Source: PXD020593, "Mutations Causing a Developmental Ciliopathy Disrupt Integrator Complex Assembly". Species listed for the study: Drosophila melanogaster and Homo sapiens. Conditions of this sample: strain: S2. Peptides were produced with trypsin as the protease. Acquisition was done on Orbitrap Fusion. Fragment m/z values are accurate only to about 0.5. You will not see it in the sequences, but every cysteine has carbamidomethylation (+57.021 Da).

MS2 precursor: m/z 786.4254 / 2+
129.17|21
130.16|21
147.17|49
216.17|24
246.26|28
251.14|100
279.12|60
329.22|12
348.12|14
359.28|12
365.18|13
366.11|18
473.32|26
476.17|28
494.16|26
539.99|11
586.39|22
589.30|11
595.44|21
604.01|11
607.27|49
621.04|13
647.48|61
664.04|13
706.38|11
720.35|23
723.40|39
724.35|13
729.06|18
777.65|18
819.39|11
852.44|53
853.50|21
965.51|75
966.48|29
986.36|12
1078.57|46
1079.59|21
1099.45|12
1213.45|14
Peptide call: DYSQLLEHLNLVK
Probability: 0.99
Next best: none
Mods: none
Molecular formula: C71H114N18O22
Theoretical neutral mass: 1570.8355 Da
Precursor mass error: +0.5 ppm
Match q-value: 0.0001
Organism: Drosophila melanogaster
Fragment ions:
251.14,a2
965.51,y8
647.48,y11++
279.12,b2
852.44,y7
147.17,y1
607.27,b5
1078.57,y9
723.40,y6
966.48,y8 iso1
246.26,y2
476.17,b4-H2O
494.16,b4
473.32,y4
720.35,b6
586.39,y5
1079.59,y9 iso1
129.17,y1-H2O
853.50,y7 iso1
777.65,precursor-H2O++
366.11,b3
729.06,y12++
1213.45,b10
348.12,b3-H2O
724.35,y6 iso1
664.04,b11++
1099.45,b9
986.36,b8
359.28,y3
706.38,y6-NH3
539.99,y9++
589.30,b5-H2O
604.01,y10++